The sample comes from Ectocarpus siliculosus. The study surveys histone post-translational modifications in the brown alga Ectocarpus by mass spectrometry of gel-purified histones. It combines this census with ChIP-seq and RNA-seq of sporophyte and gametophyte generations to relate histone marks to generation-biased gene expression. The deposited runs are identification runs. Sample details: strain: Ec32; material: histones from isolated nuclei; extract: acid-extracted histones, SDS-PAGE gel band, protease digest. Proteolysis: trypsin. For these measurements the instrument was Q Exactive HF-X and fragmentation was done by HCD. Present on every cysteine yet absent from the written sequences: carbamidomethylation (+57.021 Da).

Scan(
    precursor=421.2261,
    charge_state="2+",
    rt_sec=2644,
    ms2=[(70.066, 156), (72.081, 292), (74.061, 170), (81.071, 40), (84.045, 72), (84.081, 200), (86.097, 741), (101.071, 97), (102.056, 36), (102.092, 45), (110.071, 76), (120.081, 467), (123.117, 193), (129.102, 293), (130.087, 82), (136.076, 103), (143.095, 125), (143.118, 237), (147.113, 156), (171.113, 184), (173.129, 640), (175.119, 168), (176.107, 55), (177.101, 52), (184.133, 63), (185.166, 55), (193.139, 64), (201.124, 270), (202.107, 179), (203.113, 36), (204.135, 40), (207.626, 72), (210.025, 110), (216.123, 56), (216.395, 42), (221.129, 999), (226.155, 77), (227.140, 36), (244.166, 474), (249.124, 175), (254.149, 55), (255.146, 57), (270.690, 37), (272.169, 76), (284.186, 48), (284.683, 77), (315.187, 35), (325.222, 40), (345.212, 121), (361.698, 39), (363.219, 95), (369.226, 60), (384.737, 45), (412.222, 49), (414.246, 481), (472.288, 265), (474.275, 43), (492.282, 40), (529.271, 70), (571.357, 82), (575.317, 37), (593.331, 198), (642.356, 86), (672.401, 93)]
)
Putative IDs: {"TFTFTPK": "high"}
Mods: none
Molecular formula: C41H60N8O11
Calculated monoisotopic mass: 840.4382 Da
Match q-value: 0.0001
Measured neutral mass: 840.438 Da
Residues whose order the peaks leave open: T1-F2
Peak identities: 70.066: immonium P, 74.061: a1+, 84.081: immonium K-NH3, 120.081: immonium F, 129.102: y1-H2O+, 130.087: y1-NH3+, 147.113: y1+, 221.129: a2+, 226.155: y2-H2O+, 227.140: y2-NH3+, 244.166: y2+, 249.124: b2+, 345.212: y3+, 361.698: y6-H2O++, 412.222: p-H2O++, 474.275: y4-H2O+, 492.282: y4+, 575.317: y5-H2O+, 593.331: y5+